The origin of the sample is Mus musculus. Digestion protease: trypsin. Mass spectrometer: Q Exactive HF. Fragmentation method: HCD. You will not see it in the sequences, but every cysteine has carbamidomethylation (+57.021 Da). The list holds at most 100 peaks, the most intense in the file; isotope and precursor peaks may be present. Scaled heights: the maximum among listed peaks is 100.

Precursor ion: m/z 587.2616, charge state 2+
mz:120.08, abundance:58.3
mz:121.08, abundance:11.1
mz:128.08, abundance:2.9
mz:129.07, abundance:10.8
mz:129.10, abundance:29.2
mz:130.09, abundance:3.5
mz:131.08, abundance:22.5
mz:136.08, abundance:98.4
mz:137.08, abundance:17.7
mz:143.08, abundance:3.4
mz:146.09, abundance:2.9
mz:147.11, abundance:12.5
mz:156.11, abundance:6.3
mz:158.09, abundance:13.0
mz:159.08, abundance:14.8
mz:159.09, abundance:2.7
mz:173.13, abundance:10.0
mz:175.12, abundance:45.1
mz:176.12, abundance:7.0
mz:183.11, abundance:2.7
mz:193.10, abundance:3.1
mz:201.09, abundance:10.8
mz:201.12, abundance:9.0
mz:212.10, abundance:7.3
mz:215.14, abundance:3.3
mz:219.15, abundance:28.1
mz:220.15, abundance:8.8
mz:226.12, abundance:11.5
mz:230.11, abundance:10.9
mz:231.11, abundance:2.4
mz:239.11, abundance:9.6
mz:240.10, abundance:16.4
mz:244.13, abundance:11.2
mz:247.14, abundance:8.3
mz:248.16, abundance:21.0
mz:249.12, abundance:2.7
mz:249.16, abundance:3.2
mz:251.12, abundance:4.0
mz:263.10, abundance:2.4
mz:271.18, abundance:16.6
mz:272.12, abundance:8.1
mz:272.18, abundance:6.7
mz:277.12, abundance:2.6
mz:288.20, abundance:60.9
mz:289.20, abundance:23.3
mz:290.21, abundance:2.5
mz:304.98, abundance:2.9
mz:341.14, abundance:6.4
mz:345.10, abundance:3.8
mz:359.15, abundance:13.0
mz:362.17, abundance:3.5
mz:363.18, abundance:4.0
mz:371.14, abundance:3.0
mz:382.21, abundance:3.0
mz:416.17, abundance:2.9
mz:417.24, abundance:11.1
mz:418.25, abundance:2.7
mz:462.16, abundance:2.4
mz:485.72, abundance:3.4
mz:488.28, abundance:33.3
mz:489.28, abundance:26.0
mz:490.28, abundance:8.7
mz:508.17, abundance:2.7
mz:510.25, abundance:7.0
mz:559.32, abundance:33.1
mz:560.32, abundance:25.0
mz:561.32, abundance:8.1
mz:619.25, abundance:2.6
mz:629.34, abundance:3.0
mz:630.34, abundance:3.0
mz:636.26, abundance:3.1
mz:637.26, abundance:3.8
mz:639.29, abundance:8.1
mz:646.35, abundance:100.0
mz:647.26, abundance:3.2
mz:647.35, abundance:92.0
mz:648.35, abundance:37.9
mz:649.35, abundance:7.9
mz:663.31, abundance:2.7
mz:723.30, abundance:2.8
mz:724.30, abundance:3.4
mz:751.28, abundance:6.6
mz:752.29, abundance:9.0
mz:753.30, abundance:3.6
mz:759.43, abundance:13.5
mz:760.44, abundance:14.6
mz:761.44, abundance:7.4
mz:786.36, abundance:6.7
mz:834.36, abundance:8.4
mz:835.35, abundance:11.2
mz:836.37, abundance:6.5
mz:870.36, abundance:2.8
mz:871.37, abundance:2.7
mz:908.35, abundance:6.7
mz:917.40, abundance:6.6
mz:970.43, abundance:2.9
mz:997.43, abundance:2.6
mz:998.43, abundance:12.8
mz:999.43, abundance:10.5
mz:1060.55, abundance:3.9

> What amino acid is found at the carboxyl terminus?
K, lysine.

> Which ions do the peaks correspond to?
147.11 -> y1, 248.16 -> y2, 363.18 -> y3, 510.25 -> y4, 639.29 -> y5, 786.36 -> y6, 917.40 -> y7, 129.10 -> y1-H2O, 130.09 -> y1-NH3, 239.11 -> b2-H2O, 240.10 -> b2-NH3, 371.14 -> b3-NH3, 908.35 -> b7-H2O, 120.08 -> imm. F, 121.08 -> imm. F M+1

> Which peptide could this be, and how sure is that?
QQMFEFDTK
ID confidence: high, 99%

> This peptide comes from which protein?
Ubiquitin carboxyl-terminal hydrolase isozyme L5 (Uchl5, Q9WUP7), residues 146 to 154.

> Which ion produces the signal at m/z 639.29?
What appears at m/z 639.29 is y5, namely the last 5 residues (EFDTK), charge 1+.

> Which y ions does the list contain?
y1, y2, y3, y4, y5, y6 and y7.